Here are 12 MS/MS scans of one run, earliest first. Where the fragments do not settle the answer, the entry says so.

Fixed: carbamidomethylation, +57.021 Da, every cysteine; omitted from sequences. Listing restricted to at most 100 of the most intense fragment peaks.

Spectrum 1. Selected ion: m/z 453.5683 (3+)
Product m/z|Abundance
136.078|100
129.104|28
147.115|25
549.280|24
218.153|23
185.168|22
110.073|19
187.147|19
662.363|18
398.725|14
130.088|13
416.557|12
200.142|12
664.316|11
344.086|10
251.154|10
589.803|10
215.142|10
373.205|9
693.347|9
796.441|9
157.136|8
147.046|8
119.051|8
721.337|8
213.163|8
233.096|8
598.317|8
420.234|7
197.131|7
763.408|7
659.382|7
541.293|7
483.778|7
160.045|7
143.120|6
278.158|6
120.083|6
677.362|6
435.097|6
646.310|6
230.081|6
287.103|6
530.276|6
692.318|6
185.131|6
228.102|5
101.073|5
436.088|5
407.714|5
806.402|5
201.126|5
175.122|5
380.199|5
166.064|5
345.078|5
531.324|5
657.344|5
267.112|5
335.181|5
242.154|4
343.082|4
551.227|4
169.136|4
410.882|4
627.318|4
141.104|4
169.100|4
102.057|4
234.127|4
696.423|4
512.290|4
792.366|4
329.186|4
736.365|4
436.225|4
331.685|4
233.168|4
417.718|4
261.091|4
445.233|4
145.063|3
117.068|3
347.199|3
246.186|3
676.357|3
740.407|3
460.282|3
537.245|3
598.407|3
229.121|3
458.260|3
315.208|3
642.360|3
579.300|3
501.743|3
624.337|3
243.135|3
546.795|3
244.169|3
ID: YNDGIHQALEAK
How sure: 99%
Other contenders: none found
Modifications: none; Calculated monoisotopic mass: 1357.6626 Da; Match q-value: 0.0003; Protein match: Protein translocase subunit SecA (secA, A0A2X0Q177); Measured neutral mass: 1357.683 Da; Stretches of unproven order: G4-I5
Annotation: immonium Q (101.073) | immonium E (102.057) | immonium H (110.073) | y1-18 (129.104) | y1-17 (130.088) | immonium Y (136.078) | y1 (147.115) | y2-18 (200.142) | y2-17 (201.126) | y2 (218.153) | b2-17 (261.091) | internal-NDG (287.103) | y3-18 (329.186) | y3 (347.199) | y7^2 (398.725) | y4 (460.282) | y9^2 (483.778) | y5 (531.324) | y10^2 (541.293) | y11-17^2 (589.803) | y11^2 (598.317) | y6-17 (642.360) | y6 (659.382) | y7 (796.441)

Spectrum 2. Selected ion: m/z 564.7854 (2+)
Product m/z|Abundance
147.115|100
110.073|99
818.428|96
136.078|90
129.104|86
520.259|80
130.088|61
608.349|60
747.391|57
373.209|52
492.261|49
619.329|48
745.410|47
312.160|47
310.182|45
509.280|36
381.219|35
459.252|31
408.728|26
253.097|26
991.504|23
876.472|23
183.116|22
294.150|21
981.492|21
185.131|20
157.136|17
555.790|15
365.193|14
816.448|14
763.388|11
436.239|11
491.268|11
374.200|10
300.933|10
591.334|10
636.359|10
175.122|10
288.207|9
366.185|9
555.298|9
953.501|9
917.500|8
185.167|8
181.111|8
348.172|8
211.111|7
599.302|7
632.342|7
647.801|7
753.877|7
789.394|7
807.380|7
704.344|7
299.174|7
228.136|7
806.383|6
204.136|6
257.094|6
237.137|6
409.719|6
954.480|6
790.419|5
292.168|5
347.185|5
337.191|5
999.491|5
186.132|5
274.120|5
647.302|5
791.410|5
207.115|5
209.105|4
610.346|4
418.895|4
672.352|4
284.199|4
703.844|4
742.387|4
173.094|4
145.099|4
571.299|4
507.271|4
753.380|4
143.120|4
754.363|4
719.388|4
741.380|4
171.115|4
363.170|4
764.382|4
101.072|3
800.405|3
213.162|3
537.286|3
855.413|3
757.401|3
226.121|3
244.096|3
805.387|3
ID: HDLMSQEIR
How sure: 90%
Other contenders: none found
Modifications: none; Calculated monoisotopic mass: 1127.5393 Da; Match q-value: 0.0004; Protein match: NAD kinase (ppnKA, A0A1D2LYB7); Measured neutral mass: 1127.556 Da; Stretches of unproven order: S5-E7
Annotation: immonium Q (101.072) | immonium H (110.073) | y1 (175.122) | b2 (253.097) | y2 (288.207) | b3-18 (348.172) | b3 (366.185) | y5 (632.342) | y6 (763.388) | y7 (876.472) | y8 (991.504)

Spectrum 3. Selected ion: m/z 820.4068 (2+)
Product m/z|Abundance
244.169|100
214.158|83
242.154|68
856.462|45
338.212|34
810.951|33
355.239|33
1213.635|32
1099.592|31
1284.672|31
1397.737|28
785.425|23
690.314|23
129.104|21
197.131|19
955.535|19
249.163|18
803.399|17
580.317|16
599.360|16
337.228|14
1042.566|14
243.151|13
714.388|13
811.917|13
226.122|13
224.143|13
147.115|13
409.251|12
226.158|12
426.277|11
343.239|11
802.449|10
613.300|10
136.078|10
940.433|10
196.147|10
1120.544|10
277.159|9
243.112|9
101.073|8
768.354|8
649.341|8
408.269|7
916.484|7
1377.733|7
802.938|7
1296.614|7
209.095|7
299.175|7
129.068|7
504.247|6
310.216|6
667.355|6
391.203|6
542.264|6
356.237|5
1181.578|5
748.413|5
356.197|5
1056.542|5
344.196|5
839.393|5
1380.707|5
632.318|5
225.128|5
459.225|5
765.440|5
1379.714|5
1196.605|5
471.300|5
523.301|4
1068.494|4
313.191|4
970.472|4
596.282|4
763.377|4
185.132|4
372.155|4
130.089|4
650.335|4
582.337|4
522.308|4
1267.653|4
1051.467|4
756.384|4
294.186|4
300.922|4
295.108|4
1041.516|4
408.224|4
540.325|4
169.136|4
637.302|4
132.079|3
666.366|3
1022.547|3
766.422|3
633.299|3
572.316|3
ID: NKTDLQTAMNDNFK
How sure: 90%
Other contenders: none found
Modifications: none; Calculated monoisotopic mass: 1638.7672 Da; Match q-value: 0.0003; Measured neutral mass: 1638.799 Da; Stretches of unproven order: N10-D11
Annotation: immonium Q (101.073) | y1-18 (129.104) | y1-17 (130.089) | y1 (147.115) | b2-17 (226.122) | b2 (243.151) | y2-17 (277.159) | y2 (294.186) | b3 (344.196) | y3-17 (391.203) | y3 (408.224) | b4 (459.225) | b5 (572.316) | y5 (637.302) | y12-18^2 (690.314) | y13^2 (763.377) | y6 (768.354) | y7 (839.393) | y8 (940.433) | y9-17 (1051.467) | y9 (1068.494) | y10 (1181.578) | y11 (1296.614)
Probable co-eluting peptide: QILANGSVAADQQVPK/2 at m/z 819.96, with b2 (242.154) | y2 (244.169) | y3 (343.239) | b3 (355.239) | b4 (426.277) | y4 (471.300) | b5 (540.325) | y5 (599.360) | y6 (714.388) | y7 (785.425) | y8 (856.462) | y9 (955.535) | y10 (1042.566) | y11 (1099.592) | y12 (1213.635) | y13 (1284.672)

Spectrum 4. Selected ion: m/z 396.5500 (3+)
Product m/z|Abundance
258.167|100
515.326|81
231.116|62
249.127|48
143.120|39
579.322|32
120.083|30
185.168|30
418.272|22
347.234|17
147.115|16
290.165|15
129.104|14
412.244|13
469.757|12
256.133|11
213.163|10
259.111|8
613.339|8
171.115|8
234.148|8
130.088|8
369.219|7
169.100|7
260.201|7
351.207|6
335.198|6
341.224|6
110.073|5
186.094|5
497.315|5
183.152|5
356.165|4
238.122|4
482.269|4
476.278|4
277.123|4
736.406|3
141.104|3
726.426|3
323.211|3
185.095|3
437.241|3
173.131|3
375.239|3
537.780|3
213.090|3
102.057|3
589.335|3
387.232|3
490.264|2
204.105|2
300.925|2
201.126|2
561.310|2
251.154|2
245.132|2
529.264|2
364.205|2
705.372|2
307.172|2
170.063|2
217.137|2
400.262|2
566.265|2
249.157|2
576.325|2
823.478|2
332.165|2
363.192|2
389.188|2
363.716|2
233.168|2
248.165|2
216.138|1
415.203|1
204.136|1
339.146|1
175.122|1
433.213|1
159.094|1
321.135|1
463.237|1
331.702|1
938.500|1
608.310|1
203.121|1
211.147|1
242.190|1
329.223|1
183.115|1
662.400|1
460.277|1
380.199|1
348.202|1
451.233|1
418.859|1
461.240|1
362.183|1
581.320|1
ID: LSNHFVDSLR
How sure: 90%
Other contenders: none found
Modifications: none; Calculated monoisotopic mass: 1186.6095 Da; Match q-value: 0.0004; Measured neutral mass: 1186.628 Da; Stretches of unproven order: S8-L9
Annotation: immonium H (110.073) | immonium F (120.083) | a2 (173.131) | y1 (175.122) | b2-18 (183.115) | b2 (201.126) | y3 (375.239) | y7^2 (437.241) | y4 (490.264) | y9-17^2 (529.264) | y9^2 (537.780) | y5 (589.335) | y6 (736.406)

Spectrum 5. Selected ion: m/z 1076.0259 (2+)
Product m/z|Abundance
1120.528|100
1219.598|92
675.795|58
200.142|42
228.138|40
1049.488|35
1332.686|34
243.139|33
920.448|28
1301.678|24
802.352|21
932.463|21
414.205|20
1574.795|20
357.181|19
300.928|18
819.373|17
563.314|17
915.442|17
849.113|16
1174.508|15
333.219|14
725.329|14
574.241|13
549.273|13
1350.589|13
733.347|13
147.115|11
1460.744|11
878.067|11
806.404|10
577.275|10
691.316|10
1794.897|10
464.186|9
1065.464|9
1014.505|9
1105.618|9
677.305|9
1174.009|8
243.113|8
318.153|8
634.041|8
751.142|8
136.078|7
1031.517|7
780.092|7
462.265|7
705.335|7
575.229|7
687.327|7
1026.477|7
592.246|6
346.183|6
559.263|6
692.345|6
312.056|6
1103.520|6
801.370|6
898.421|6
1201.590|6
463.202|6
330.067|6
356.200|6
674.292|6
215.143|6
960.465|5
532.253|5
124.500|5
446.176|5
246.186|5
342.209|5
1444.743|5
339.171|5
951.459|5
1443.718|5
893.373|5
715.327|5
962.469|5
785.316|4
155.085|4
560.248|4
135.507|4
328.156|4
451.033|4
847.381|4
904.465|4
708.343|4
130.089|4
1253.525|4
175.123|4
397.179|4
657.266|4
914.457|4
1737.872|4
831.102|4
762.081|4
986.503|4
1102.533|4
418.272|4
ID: NIEGYNQIVAENNETESVK
How sure: 99%
Other contenders: none found
Modifications: none; Calculated monoisotopic mass: 2150.0128 Da; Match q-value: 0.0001; Measured neutral mass: 2150.037 Da; Stretches of unproven order: N1-I2
Annotation: y1-17 (130.089) | immonium Y (136.078) | y1 (147.115) | a2 (200.142) | internal-IE-28 (215.143) | b2 (228.138) | internal-NQ (243.113) | internal-IE (243.139) | y2 (246.186) | y3 (333.219) | b3-18 (339.171) | internal-NQI (356.200) | b3 (357.181) | b4-17 (397.179) | b4 (414.205) | y4 (462.265) | internal-GYNQ (463.202) | internal-EGYN (464.186) | a5 (549.273) | b5-18 (559.263) | b5-17 (560.248) | y5 (563.314) | b5 (577.275) | b6-17 (674.292) | b6 (691.316) | y6 (692.345) | b7-18 (801.370) | b7-17 (802.352) | y7 (806.404) | b7 (819.373) | a8 (904.465) | b8-18 (914.457) | b8-17 (915.442) | y8 (920.448) | b8 (932.463) | y17^2 (962.469) | b9-17 (1014.505) | b9 (1031.517) | y9 (1049.488) | y10-18 (1102.533) | y10-17 (1103.520) | y10 (1120.528) | y11-18 (1201.590) | y11 (1219.598) | y12 (1332.686) | y13-17 (1443.718) | y13 (1460.744) | y14 (1574.795) | y15 (1737.872) | y16 (1794.897)

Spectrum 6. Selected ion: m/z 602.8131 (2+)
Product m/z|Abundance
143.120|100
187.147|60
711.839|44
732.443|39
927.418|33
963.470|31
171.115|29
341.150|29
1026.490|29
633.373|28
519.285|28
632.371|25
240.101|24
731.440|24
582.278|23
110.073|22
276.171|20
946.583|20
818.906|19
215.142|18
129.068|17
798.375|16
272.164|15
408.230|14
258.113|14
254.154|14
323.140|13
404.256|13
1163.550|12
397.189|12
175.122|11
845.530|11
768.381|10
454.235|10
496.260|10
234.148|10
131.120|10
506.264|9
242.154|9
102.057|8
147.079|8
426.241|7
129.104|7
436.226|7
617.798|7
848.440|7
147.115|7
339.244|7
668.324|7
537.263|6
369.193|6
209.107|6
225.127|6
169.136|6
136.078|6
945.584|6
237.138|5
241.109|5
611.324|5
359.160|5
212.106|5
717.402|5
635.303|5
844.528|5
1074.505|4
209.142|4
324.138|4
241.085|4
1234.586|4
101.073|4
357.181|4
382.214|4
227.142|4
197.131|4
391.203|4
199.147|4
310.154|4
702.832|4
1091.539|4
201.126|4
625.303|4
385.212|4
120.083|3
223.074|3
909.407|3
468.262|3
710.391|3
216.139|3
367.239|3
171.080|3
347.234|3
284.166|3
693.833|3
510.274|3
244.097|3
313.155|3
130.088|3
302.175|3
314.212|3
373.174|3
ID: IQDMDNSLLR
How sure: 90%
Other contenders: none found
Modifications: none; Calculated monoisotopic mass: 1203.5918 Da; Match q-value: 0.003; Measured neutral mass: 1203.612 Da; Stretches of unproven order: D5-L9
Annotation: immonium Q (101.073) | y1 (175.122) | b2-17 (225.127) | b2 (242.154) | b3 (357.181) | y9-18^2 (537.263) | y6 (717.402) | y7 (848.440) | y8 (963.470) | y9-17 (1074.505) | y9 (1091.539)
Probable co-eluting peptide: GITISTAHVEYETETR/3 at m/z 602.98, with b2 (171.115) | b3 (272.164) | y2 (276.171) | y4 (506.264) | y6 (798.375) | y7 (927.418) | y8 (1026.490) | y9 (1163.550) | y10 (1234.586)

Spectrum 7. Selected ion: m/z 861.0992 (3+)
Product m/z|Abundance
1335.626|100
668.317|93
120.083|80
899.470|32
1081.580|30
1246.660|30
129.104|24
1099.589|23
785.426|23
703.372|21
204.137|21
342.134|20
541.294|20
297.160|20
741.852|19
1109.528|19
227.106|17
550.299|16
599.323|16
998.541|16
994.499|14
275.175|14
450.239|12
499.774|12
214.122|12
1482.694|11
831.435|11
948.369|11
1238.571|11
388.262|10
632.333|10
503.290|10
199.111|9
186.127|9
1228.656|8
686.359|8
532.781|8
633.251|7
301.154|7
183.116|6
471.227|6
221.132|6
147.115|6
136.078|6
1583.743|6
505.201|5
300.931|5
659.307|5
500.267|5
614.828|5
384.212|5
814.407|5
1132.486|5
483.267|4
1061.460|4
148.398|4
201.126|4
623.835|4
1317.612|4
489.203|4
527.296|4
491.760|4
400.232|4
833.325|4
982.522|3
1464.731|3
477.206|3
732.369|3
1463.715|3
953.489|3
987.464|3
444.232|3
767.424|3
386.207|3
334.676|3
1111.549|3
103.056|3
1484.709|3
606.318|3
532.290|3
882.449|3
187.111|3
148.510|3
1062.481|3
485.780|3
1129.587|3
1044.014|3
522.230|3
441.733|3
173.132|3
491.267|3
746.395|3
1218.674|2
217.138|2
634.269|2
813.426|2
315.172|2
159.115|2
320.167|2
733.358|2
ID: KAGENVSVNVTFPEDYQAEDLAGK
How sure: 99%
Other contenders: none found
Modifications: none; Calculated monoisotopic mass: 2580.2344 Da; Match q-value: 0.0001; Protein match: Trigger factor (tig, A0A1D2L5E3); Measured neutral mass: 2580.276 Da; Stretches of unproven order: K1-E4, N5-V6
Annotation: immonium F (120.083) | y1-18 (129.104) | immonium Y (136.078) | y1 (147.115) | internal-VT-28 (173.132) | b2-17 (183.116) | y2-18 (186.127) | y2-17 (187.111) | internal-PE-28 (199.111) | internal-VT (201.126) | y2 (204.137) | internal-NV (214.122) | internal-PE (227.106) | y3 (275.175) | internal-NVT-18 (297.160) | internal-NVS (301.154) | internal-NVT (315.172) | b7-18^2 (334.676) | internal-PED (342.134) | b8-18^2 (384.212) | b4 (386.207) | y4 (388.262) | b9^2 (450.239) | internal-FPED (489.203) | b10^2 (499.774) | y5 (503.290) | internal-PEDY (505.201) | b11-18^2 (541.294) | b11^2 (550.299) | b6 (599.323) | b12-18^2 (614.828) | b12^2 (623.835) | y6 (632.333) | y12-18^2 (659.307) | y12^2 (668.317) | b7 (686.359) | y7 (703.372) | y13^2 (741.852) | b8 (785.426) | y8-18 (813.426) | y8-17 (814.407) | y8 (831.435) | b9-17 (882.449) | b9 (899.470) | y9 (994.499) | b10 (998.541) | b11-18 (1081.580) | b11 (1099.589) | y10 (1109.528) | b12-18 (1228.656) | y11 (1238.571) | b12 (1246.660) | y12-18 (1317.612) | y12 (1335.626) | y13 (1482.694) | y14 (1583.743)

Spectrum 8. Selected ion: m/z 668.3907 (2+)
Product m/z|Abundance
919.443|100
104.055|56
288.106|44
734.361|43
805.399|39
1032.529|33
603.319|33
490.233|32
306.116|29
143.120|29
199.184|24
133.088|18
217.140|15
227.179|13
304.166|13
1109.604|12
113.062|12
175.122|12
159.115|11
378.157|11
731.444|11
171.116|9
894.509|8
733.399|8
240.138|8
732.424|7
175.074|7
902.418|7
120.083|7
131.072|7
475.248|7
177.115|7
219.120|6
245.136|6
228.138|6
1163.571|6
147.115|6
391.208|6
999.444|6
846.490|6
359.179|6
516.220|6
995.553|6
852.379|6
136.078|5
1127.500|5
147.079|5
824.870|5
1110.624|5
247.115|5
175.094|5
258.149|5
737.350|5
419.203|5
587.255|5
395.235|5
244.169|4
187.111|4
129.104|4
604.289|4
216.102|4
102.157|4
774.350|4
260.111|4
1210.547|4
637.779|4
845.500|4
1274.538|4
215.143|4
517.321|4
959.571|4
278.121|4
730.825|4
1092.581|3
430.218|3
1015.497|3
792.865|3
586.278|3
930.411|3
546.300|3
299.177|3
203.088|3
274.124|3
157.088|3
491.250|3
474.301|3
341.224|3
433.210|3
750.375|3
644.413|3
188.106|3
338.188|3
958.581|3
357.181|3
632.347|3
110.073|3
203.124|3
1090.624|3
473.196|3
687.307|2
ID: ILNTYSAVDLVK
How sure: 90%
Other contenders: none found
Modifications: none; Calculated monoisotopic mass: 1334.7446 Da; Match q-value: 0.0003; Measured neutral mass: 1334.767 Da; Stretches of unproven order: A7-V8, D9-V11
Annotation: y1-18 (129.104) | immonium Y (136.078) | y1 (147.115) | a2 (199.184) | b2 (227.179) | b3 (341.224) | y4 (474.301) | y10-18^2 (546.300) | y6 (644.413) | y7 (731.444) | y8 (894.509) | y9 (995.553) | y10-17 (1092.581) | y10 (1109.604)
Probable co-eluting peptide: GISVTSSVM[+15.9949]QFDFDHYR/3 at m/z 668.98, with b2 (171.116) | y1 (175.122) | b3 (258.149) | y2 (338.188) | y3 (475.248) | y5 (737.350) | y6 (852.379) | y7 (999.444)

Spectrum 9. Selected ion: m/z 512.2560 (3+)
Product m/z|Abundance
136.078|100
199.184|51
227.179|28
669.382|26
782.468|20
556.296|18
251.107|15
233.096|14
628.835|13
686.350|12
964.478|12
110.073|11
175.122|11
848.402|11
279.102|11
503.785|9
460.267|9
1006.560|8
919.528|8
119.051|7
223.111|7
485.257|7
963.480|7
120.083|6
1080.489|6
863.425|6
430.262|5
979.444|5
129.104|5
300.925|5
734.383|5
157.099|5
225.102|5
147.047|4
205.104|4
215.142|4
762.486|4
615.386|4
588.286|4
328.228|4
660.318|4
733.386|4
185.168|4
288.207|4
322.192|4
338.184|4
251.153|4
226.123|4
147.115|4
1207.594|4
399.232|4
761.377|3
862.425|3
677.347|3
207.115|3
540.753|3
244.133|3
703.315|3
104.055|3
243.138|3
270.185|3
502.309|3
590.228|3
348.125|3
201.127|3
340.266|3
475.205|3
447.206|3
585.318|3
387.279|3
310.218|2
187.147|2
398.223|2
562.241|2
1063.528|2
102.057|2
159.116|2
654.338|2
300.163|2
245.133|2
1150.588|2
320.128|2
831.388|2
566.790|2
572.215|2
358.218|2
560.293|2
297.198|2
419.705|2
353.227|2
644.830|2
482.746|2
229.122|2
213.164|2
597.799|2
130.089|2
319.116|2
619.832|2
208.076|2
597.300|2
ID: YDSYSHLLAYFR
How sure: 99%
Other contenders: none found
Modifications: none; Calculated monoisotopic mass: 1533.7252 Da; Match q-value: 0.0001; Protein match: Uncharacterized protein (CNY62_02905, A0A291BW23); Measured neutral mass: 1533.746 Da; Stretches of unproven order: none
Annotation: immonium H (110.073) | immonium F (120.083) | immonium Y (136.078) | y1 (175.122) | internal-SH (225.102) | a2 (251.107) | internal-HL (251.153) | b2 (279.102) | y2 (322.192) | b3-18 (348.125) | y7^2 (460.267) | y3 (485.257) | y8^2 (503.785) | y4 (556.296) | y9^2 (585.318) | y10-18^2 (619.832) | y10^2 (628.835) | y5 (669.382) | y11-18^2 (677.347) | y11^2 (686.350) | y6 (782.468) | y7 (919.528) | y8 (1006.560)
Probable co-eluting peptide: ILLLTMSTFDNHK/3 at m/z 511.62, with y1 (147.115) | b2 (227.179) | b3 (340.266) | y3 (398.223) | y5 (660.318) | y7 (848.402) | y8 (979.444) | y9 (1080.489)

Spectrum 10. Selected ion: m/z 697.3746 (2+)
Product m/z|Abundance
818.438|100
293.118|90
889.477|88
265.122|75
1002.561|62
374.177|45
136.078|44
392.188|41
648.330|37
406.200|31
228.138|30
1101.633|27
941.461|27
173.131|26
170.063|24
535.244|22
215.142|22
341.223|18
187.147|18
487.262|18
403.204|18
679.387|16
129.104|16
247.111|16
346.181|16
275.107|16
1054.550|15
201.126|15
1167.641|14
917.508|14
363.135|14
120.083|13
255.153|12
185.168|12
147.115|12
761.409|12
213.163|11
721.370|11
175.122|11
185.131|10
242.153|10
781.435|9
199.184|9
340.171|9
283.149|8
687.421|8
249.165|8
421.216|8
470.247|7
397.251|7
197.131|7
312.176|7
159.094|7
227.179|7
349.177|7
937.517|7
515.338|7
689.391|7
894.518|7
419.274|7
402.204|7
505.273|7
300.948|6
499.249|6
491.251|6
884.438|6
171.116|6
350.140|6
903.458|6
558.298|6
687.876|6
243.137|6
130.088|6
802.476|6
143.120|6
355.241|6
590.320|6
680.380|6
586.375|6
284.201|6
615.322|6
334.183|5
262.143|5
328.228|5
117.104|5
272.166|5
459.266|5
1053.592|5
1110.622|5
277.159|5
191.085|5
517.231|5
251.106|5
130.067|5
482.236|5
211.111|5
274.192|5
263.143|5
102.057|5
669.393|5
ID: EYVLAGILEGSDK
How sure: 99%
Other contenders: none found
Modifications: none; Calculated monoisotopic mass: 1392.7137 Da; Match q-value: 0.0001; Protein match: Penicillin-binding transpeptidase domain-containing protein (BTBSAS_150067, A0A1D2KUQ2); Measured neutral mass: 1392.735 Da; Stretches of unproven order: E1-Y2
Annotation: a1 (102.057) | y1-18 (129.104) | y1-17 (130.088) | immonium Y (136.078) | internal-GI-28 (143.120) | y1 (147.115) | internal-GI (171.116) | internal-LA (185.131) | internal-VL-28 (185.168) | internal-IL-28 (199.184) | internal-VL (213.163) | internal-LE-28 (215.142) | internal-IL (227.179) | internal-LAG (242.153) | internal-LE (243.137) | y2 (262.143) | internal-YV (263.143) | a2 (265.122) | b2-18 (275.107) | internal-VLA (284.201) | b2 (293.118) | internal-VLAG (341.223) | y3 (349.177) | internal-LAGI (355.241) | b3-18 (374.177) | b3 (392.188) | y4 (406.200) | b4-18 (487.262) | b4 (505.273) | y5-18 (517.231) | y5 (535.244) | b5-18 (558.298) | b6-18 (615.322) | y6 (648.330) | y7 (761.409) | y8 (818.438) | y9 (889.477) | y10 (1002.561) | y11 (1101.633)

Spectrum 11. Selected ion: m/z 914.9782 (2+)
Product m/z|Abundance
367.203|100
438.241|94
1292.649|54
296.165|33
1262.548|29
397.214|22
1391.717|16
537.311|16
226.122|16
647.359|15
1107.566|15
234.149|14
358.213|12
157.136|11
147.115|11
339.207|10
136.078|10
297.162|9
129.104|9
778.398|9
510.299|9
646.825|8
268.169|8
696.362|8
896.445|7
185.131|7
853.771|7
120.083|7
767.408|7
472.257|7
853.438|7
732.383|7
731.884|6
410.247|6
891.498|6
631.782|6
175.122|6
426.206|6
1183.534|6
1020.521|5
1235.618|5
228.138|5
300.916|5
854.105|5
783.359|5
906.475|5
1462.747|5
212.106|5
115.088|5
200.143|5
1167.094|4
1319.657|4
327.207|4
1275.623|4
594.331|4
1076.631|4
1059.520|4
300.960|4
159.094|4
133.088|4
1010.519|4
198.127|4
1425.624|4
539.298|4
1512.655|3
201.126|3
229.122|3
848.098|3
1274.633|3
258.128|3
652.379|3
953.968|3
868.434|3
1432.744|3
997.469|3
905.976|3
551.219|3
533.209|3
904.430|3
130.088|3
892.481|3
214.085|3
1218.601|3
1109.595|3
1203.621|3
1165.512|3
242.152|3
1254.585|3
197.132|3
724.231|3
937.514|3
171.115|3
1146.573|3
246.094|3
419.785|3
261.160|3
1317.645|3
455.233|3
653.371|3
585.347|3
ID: [-17.0265]-QAIAAVGQSELMHIYSK
How sure: 99%
Other contenders: none found
Modifications: cyclisation to pyroglutamate on the N-terminus; Calculated monoisotopic mass: 1827.9189 Da; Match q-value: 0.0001; Protein match: Glutamate 5-kinase (proB, A0A1D2KX62); Measured neutral mass: 1827.942 Da; Stretches of unproven order: Q1-I3, E10-L11
Annotation: y1-18 (129.104) | y1-17 (130.088) | immonium Y (136.078) | y1 (147.115) | internal-AI-28 (157.136) | internal-AV (171.115) | internal-AI (185.131) | internal-AVG (228.138) | y2 (234.149) | internal-AAV (242.152) | a3 (268.169) | b3 (296.165) | internal-AIAA (327.207) | a4 (339.207) | b4 (367.203) | y3 (397.214) | a5 (410.247) | b5 (438.241) | y4 (510.299) | b6 (537.311) | b7 (594.331) | y11^2 (646.825) | y5 (647.359) | y12^2 (696.362) | y13^2 (731.884) | y13^2+i (732.383) | y14^2 (767.408) | y6 (778.398) | precursor-18^2 (905.976) | precursor-17^2 (906.475) | y8 (1020.521) | y9 (1107.566) | y10-17 (1218.601) | y10 (1235.618) | y11-18 (1274.633) | y11-17 (1275.623) | y11 (1292.649) | b13 (1319.657) | y12 (1391.717) | b14 (1432.744) | y13 (1462.747)

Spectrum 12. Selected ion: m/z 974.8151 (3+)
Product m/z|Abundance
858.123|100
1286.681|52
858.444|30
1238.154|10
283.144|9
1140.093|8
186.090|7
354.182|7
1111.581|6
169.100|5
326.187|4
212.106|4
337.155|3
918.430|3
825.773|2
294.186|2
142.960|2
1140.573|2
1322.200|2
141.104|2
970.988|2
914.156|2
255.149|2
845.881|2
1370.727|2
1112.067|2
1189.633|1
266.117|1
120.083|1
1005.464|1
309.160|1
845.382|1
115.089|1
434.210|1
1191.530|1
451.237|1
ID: GAEAAASMIKPEMFIALDASPANDTTGDK
How sure: 60%
Other contenders: something else 40%
Measured neutral mass: 2921.423 Da
Annotation: immonium F (120.083) | y9 (918.430) | y10 (1005.464) | y12 (1191.530)

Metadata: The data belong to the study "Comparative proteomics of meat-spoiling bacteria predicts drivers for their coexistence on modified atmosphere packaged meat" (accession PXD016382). Sample conditions: material: bacterial cells; medium: meat simulation medium; time: exponential growth phase. The proteins were cleaved with trypsin. Precursors were fragmented using HCD; instrument: Q Exactive HF-X.